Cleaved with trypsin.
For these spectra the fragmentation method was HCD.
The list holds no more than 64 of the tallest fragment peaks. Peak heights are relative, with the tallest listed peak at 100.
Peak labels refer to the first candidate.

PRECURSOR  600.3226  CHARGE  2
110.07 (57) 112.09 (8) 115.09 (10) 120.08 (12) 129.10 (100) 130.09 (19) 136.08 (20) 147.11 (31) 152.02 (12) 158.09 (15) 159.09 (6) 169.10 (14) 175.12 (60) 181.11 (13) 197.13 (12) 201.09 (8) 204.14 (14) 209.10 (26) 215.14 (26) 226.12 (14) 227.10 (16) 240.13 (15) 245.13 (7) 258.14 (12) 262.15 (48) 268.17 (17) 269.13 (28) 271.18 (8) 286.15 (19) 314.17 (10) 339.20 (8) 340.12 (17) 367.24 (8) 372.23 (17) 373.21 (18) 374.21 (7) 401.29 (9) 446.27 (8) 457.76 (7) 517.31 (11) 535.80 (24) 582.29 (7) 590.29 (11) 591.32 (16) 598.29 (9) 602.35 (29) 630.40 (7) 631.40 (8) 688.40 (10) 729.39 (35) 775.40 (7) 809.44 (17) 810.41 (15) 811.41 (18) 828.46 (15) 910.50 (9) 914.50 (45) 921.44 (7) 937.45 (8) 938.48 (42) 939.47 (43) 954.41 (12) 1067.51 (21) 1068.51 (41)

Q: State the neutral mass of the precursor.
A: Computed: 1198.631 Da. Method: (m/z − 1.00728) × 2.

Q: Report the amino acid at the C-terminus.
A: R, that is, arginine.

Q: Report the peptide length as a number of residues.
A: 10 residues.

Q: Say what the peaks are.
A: 175.12 -> y1; 262.15 -> y2; 688.40 -> y6; 914.50 -> y8; 457.76 -> y8^2; 535.80 -> y9^2; 286.15 -> b2; 158.09 -> y1-NH3; 245.13 -> y2-NH3; 269.13 -> b2-NH3; 591.32 -> parent-H2O^2; 314.17 -> int LAE; 112.09 -> imm. R-NH3

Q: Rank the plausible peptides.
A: ERPELLAESR
Probability: 99%

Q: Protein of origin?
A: signal-recognition-particle GTPase (CFC21_057130, A0A9R1GKK9), residues 459 to 468 (shared; other genes: 2).

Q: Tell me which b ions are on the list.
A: b2.

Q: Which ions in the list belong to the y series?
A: y1, y2, y6, y8 and y9.